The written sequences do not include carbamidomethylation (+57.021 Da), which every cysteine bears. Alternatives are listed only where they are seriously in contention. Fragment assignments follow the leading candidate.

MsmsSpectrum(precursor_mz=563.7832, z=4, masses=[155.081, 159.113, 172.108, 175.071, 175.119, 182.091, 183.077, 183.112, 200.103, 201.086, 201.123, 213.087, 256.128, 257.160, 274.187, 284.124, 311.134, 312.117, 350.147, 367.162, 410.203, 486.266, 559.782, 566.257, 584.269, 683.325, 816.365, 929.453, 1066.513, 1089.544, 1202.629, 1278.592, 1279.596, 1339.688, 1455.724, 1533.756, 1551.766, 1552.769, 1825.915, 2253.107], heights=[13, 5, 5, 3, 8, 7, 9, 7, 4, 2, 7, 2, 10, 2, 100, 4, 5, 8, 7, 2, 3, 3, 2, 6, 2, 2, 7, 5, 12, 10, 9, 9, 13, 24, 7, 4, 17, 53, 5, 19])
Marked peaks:
- a2, 172.108
- int SS, 175.071
- y1, 175.119
- b2-H2O, 182.091
- b2-NH3, 183.077
- b2, 200.103
- int AE, 201.086
- int PD, 213.087
- y2-NH3, 257.160
- y2, 274.187
- b3-H2O, 311.134
- b3-NH3, 312.117
- int PDH, 350.147
- b4-H2O, 410.203
- y4, 486.266
- b6-H2O, 584.269
- y9, 1089.544
- y10, 1202.629
- y11, 1339.688
- y13-H2O, 1533.756
- y13, 1551.766
Proposed sequence: QAEVSSVPDHLTSCVRPDVR - 90%
PTMs: only the fixed ones | Chemical formula: C93H154N30O33S | Monoisotopic mass: 2251.1015 Da | Error: +1.0 ppm | Cleavages seen: 8 of 19 | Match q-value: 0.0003 | Order not shown by the fragments: Q1-A2, E3-V7, P8-D9, T12-R16, P17-D18

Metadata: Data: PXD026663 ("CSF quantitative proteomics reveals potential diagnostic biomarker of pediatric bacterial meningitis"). The sample under study is from Homo sapiens. Recorded for this sample: material: cerebrospinal fluid. Proteolysis: trypsin. Data were collected on Q Exactive. Multiply charged fragments may be listed at their singly charged m/z, since the data were charge-deconvoluted.